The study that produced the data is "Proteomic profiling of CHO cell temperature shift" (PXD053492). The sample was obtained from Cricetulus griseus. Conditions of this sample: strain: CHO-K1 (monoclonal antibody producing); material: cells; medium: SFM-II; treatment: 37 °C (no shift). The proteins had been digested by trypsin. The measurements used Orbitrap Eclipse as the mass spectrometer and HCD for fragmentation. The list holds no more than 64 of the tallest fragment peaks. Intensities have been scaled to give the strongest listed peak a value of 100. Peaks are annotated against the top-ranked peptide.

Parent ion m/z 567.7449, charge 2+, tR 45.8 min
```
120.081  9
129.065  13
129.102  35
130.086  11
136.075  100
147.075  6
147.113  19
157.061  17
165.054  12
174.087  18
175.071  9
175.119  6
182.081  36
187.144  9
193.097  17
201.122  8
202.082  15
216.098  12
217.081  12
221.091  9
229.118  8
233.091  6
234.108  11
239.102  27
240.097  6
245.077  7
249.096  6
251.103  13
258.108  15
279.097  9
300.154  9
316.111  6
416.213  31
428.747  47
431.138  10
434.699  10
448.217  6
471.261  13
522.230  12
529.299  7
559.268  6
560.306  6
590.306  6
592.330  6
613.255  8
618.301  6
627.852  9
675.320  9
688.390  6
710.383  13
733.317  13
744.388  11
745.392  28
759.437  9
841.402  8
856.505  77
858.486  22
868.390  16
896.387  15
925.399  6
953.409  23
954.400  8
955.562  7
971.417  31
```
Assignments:
182.081: y1 +Y
239.102: y2 +G
613.255: y6
971.417: y9 +DSR
279.097: b2 +YD
522.230: b4 +SR
733.317: b7 +PGG
896.387: b8 +Y
953.409: b9 +G
221.091: y2-18
954.400: y9-17
251.103: a2
868.390: a8
136.075: imm. Y
ID: YDSRPGGYGY
Certainty: 99%
Alternative assignments: nothing close
Molecular formula: C51H67N13O17
Theoretical neutral mass: 1133.4778 Da
Peptide ends: one end was not made by the enzyme